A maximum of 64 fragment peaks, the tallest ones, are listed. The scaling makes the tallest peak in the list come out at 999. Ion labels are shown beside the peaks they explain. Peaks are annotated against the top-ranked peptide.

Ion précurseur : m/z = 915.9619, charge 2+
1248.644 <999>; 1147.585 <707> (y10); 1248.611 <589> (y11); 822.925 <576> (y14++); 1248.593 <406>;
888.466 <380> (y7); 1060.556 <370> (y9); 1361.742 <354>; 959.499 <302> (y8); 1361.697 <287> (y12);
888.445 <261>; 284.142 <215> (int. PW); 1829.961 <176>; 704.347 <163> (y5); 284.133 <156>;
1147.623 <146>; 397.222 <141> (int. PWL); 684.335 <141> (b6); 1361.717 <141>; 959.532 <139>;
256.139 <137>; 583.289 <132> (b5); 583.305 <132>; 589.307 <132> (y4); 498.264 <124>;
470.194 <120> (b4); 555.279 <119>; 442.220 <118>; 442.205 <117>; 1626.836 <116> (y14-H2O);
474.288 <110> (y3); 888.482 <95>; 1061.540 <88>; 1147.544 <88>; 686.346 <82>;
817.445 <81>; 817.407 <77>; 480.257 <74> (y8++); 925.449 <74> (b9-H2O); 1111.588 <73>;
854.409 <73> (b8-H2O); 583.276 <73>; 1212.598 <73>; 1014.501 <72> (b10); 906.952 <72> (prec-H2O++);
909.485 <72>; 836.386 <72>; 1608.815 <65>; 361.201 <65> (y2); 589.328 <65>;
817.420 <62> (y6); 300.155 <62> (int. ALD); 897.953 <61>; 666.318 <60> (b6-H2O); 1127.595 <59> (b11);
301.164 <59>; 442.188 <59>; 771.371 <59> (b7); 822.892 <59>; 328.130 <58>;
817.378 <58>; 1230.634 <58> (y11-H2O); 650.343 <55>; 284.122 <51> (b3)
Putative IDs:
#1 DAPWLTSTAALDDLWR 99%
Formula: C83H123N21O26
Bonds covered: 13 of 15
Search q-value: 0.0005
Precursor neutral mass: 1829.909 Da
Order taken from the database: D1-A2, W15-R16

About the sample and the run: enzyme=trypsin. For these measurements the instrument was Q Exactive HF.